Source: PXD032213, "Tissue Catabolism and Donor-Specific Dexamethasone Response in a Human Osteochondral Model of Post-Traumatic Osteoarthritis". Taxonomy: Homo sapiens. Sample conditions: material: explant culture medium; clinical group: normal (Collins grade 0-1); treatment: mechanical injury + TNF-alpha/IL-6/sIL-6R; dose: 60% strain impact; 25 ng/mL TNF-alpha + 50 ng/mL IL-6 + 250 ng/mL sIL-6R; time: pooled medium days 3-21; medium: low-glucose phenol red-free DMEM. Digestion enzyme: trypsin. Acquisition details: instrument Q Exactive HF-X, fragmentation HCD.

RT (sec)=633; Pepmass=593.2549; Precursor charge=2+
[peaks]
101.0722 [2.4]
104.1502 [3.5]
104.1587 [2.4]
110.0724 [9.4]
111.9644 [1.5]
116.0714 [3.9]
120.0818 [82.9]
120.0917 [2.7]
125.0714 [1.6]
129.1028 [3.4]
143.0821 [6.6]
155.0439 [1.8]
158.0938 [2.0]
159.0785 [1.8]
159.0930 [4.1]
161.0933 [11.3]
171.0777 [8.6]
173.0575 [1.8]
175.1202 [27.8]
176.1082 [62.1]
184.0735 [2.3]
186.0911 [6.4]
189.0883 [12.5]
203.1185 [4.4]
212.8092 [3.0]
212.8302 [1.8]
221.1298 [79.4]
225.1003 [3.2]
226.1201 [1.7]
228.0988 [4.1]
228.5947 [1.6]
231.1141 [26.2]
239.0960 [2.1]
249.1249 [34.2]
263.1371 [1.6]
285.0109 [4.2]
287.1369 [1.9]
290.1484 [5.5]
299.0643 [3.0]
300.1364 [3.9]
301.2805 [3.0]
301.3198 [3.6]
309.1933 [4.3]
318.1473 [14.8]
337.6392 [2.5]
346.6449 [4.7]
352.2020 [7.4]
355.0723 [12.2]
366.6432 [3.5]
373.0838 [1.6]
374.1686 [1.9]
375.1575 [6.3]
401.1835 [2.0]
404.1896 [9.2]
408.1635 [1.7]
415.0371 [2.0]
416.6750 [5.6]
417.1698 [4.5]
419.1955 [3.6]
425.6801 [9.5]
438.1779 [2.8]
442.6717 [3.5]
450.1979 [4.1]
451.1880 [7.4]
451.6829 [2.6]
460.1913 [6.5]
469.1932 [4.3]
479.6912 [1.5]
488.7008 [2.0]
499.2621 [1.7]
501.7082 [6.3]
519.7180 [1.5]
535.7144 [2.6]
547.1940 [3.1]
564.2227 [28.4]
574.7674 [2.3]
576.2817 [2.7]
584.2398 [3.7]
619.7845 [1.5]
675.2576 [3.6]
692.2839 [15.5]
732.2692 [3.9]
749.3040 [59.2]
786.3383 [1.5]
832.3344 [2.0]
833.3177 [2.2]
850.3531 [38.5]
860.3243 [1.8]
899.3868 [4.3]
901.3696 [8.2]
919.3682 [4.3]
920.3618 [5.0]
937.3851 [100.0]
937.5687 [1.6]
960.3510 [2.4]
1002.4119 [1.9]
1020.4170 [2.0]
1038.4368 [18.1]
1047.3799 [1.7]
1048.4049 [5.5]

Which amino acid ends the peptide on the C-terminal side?
Arginine, R.

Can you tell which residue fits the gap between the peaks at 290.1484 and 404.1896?
It works out to 114.0412, which fits asparagine (N) (residue mass 114.0429).

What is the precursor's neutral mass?
In daltons, 1184.495, from (m/z − 1.00728) × 2.

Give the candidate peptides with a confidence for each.
1. FTSTGQC[Carbamidomethyl]NDR 99%

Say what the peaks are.
101.0722: imm. Q
120.0818: imm. F
158.0938: y1-NH3
159.0785: internal TG
161.0933: internal TS-CO
171.0777: internal TS-H2O
175.1202: y1
189.0883: internal TS
221.1298: a2
231.1141: b2-H2O
249.1249: b2
287.1369: internal TGQ
290.1484: y2
318.1473: b3-H2O
337.6392: y5-H2O(2+)
346.6449: y5(2+)
366.6432: y6-NH3(2+)
374.1686: internal STGQ
375.1575: y6(2+)
404.1896: y3
416.6750: y7-H2O(2+)
417.1698: y7-NH3(2+)
419.1955: b4-H2O
425.6801: y7(2+)
460.1913: y8-H2O(2+)
469.1932: y8(2+)
519.7180: y9(2+)
547.1940: y4-NH3
564.2227: y4
675.2576: y5-NH3
692.2839: y5
749.3040: y6
832.3344: y7-H2O
850.3531: y7
919.3682: y8-H2O
920.3618: y8-NH3
937.3851: y8
1020.4170: y9-H2O
1038.4368: y9

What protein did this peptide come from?
Fibrillin-1 (FBN1, P35555), residues 1841 to 1850.

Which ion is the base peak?
Peak m/z 937.3851 -> y8: the last 8 residues (STGQCNDR), charge 1+.

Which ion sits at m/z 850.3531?
The peak at m/z 850.3531 is assigned to y7, which represents the last 7 residues (TGQCNDR), charge 1+.